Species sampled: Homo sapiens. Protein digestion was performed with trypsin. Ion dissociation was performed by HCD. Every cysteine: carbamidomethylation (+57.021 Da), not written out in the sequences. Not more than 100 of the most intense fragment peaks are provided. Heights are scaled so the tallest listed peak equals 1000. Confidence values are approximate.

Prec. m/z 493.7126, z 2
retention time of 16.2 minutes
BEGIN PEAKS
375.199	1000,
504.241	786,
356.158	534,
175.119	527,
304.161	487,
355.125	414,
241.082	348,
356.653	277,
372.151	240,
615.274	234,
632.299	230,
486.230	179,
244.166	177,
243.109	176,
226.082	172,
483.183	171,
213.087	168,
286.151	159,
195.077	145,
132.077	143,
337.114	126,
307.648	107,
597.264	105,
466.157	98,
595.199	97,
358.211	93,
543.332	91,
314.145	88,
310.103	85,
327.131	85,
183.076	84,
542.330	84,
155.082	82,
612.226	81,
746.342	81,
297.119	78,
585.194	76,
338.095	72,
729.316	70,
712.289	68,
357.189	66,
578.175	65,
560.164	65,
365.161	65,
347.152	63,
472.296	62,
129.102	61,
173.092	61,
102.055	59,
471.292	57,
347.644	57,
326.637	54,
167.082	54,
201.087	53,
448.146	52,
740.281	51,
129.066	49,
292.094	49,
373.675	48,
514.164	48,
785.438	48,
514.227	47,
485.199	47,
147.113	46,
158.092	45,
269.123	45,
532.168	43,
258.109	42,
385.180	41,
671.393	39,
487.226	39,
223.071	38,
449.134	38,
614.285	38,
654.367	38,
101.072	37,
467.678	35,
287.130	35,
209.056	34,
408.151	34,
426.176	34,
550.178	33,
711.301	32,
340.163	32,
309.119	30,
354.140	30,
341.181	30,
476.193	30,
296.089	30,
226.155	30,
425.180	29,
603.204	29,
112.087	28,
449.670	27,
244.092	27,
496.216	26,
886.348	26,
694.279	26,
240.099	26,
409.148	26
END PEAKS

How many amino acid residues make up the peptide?
Residues: 8.

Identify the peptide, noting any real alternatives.
- (-17.03)-QENQEAER [secure]

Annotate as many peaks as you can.
y1	175.12
y2	304.16
y3	375.20
y4	504.24
y5	632.30
y6	746.34
y6^2	373.68
b2	241.08
b3	355.13
b4	483.18
b5	612.23
y1-17	158.09
y2-18	286.15
y3-18	357.19
y4-18	486.23
y5-18	614.29
y5-17	615.27
y5-18^2	307.65
y6-17	729.32
y6-17^2	365.16
b2-18	223.07
b3-18	337.11
b3-17	338.10
b4-17	466.16
b5-17	595.20
a2	213.09
a3	327.13
precursor-17^2	485.20
internal-EA-28	173.09
internal-EA-18	183.08
internal-EA	201.09
internal-EN-18	226.08
internal-QE-18	240.10
internal-NQ	243.11
internal-EN	244.09
internal-QE	258.11
internal-ENQ-18	354.14
internal-ENQ	372.15
Q immonium	101.07
E immonium	102.06
R-17 immonium	112.09